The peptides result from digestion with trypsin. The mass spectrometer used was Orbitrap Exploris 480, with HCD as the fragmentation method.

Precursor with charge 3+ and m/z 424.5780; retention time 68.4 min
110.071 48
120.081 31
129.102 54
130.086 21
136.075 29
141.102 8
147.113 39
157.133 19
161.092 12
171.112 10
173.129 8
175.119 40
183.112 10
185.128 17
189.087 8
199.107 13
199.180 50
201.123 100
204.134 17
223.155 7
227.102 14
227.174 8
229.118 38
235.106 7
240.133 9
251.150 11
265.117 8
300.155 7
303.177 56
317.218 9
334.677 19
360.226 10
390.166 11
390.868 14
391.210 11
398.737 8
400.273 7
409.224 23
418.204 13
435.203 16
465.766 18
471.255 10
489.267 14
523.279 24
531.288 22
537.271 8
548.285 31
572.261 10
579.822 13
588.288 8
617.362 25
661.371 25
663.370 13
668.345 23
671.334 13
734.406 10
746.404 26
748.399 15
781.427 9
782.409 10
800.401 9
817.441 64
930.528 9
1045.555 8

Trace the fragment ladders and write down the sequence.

The 3+ precursor at m/z 424.5780 corresponds to a neutral mass of 1270.712 Da.

With water plus a proton (19.018) as the starting point, the y ladder from the C-terminus reads:
y1 147.113: +128.095 = K
y3 360.226: +213.113 = a gap that fits G + R, or N + V (order open)
y4 489.267: +129.041 = E
y5 617.362: +128.095 = K
y6 746.404: +129.042 = E
y7 817.441: +71.037 = A
y8 930.528: +113.087 = L/I
y9 1045.555: +115.027 = D
Last y ion to MH+: 226.16 = a mass that would fit L/I + L/I

Result: (226.16 Da)DLAEKE(213.113 Da)K, incomplete where a mass is shown. Each L may be isoleucine.

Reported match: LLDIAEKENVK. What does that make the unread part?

LL accounts for the 226.16 gap (calc. 226.168).
NV accounts for the 213.113 gap (calc. 213.111).
Peptide mass: 1270.713 Da (calculated).

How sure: 99%
Peak assignments:
  817.441 y7
  129.102 y1-18
  199.180 a2
  147.113 y1
  746.404 y6
  617.362 y5
  523.279 y9^2
  409.224 y7^2
  130.086 y1-17
  465.766 y8^2
  489.267 y4
  579.822 y10^2
  471.255 y4-18
  360.226 y3
  930.528 y8
  227.174 b2
  1045.555 y9
  300.155 int. DIA